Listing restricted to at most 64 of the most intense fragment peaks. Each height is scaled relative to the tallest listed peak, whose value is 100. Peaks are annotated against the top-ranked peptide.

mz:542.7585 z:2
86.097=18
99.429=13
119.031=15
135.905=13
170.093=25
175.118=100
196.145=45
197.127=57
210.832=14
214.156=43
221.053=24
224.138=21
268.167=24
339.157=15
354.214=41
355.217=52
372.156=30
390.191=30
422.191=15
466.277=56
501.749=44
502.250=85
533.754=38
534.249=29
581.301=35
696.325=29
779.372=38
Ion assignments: [(86.097, "L/I immonium"), (175.118, "y1"), (214.156, "a2"), (224.138, "b2-18"), (372.156, "b3-17"), (422.191, "y6(2+)"), (466.277, "y3"), (533.754, "precursor-18(2+)"), (534.249, "precursor-17(2+)"), (581.301, "y4"), (696.325, "y5")]
Candidate peptides:
1) QLM[Oxidation]DDYKR [high, 99%]
Error: +0.5 ppm
Protein: UTP--glucose-1-phosphate uridylyltransferase (galU, A0A0H2ZMV4)
Residues: 148-155
Order not fixed by the main ion series: Q1-L2, Y6-K7

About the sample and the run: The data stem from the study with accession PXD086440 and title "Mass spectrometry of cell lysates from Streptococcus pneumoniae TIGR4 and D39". Species in the dataset: Streptococcus pneumoniae TIGR4 and Streptococcus pneumoniae D39. Recorded for this sample: strain: D39; genotype: wild type; material: cell lysate; extract: size-exclusion fractions 4-5, >10 kDa, SDS-PAGE band. Proteins were digested with trypsin. Note that the instrument was Q Exactive HF.